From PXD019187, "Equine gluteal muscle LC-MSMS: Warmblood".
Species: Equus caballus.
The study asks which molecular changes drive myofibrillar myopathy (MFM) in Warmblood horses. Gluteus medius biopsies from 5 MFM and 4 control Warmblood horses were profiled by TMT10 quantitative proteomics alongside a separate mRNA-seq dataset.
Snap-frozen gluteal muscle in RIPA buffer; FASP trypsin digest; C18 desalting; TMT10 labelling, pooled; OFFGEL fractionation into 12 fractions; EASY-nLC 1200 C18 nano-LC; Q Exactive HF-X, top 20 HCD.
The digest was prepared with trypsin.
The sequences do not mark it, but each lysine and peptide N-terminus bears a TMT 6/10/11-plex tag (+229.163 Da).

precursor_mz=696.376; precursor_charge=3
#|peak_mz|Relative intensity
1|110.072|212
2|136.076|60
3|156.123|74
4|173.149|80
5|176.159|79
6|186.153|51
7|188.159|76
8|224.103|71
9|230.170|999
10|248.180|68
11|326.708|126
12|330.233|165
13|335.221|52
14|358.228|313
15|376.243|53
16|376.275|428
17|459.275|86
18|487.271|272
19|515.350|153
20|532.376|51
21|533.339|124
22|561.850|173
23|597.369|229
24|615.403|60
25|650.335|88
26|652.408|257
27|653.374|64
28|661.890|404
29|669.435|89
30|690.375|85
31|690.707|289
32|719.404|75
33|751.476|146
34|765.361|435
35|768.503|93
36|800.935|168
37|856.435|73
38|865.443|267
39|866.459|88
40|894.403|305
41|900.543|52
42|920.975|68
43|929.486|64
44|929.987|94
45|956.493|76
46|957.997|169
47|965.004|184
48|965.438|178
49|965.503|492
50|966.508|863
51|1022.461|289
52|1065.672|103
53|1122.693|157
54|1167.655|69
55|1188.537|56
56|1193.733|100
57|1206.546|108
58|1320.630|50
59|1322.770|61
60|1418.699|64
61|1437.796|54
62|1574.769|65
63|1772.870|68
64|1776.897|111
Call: QEYDEAGPSIVHRK
Confidence: 0.99
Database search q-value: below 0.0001
Neutral mass: 2086.106 Da
Ion assignments: 110.07 imm. H | 136.08 imm. Y | 230.17 tag ion | 326.71 y3-NH3++ | 330.23 a1 | 335.22 y3++ | 358.23 b1 | 376.24 y4-NH3++ | 376.28 y1 | 459.28 a2 | 487.27 b2 | 515.35 y2-NH3 | 532.38 y2 | 533.34 y7++ | 561.85 y8++ | 597.37 y9++ | 650.34 b3 | 652.41 y3-NH3 | 653.37 y10-NH3++ | 661.89 y10++ | 669.44 y3 | 690.38 parent-H2O+++ | 690.71 parent-NH3+++ | 719.40 y11++ | 751.48 y4-NH3 | 765.36 b4 | 768.50 y4 | 800.94 y12++ | 856.44 b13++ | 894.40 b5 | 965.44 b6 | 1022.46 b7 | 1065.67 y7 | 1122.69 y8 | 1188.54 b9-H2O | 1193.73 y9 | 1206.55 b9 | 1322.77 y10 | 1418.70 b11 | 1437.80 y11